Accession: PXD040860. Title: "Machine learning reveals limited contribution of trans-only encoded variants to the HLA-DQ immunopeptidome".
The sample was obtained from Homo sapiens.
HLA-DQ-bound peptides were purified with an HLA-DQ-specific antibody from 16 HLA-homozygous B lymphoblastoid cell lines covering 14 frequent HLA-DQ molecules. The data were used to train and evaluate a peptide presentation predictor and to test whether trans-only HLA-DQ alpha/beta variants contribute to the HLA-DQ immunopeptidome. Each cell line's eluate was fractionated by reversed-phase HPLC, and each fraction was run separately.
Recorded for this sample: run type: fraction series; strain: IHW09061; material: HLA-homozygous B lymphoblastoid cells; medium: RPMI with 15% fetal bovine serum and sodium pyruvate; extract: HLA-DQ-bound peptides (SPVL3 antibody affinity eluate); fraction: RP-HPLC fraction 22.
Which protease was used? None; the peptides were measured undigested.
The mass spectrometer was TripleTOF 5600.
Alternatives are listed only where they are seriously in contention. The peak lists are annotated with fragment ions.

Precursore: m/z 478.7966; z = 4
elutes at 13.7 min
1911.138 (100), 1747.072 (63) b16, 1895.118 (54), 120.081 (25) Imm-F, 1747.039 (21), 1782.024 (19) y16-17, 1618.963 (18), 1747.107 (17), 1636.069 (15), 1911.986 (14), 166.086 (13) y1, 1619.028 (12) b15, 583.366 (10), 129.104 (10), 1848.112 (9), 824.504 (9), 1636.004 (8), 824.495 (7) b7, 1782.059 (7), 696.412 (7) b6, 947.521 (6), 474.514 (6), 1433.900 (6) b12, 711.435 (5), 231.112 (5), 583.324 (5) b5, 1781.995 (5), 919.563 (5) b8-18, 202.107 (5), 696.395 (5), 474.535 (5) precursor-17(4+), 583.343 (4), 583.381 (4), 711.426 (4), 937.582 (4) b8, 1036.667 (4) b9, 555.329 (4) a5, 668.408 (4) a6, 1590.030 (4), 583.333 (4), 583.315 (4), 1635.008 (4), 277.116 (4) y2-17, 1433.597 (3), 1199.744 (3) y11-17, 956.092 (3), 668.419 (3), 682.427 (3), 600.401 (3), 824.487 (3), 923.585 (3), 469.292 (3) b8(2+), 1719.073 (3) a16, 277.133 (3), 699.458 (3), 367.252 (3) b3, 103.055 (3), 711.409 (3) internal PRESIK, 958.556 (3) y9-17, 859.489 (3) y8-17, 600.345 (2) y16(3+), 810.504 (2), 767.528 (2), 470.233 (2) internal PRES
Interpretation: IPRESIKLVKRLGAGQF
Chance of being right: 0.99
PTMs: none | Formula: C87H150N26O22 | Mass error: +8.1 ppm | Backbone bonds with an ion: 10 of 16 | Source protein: Tyrosine-protein kinase Lyn (LYN, P07948) | Organism: Homo sapiens | Residues whose order the peaks leave open: P2-R3, E4-S5, K10-L12, G13-G15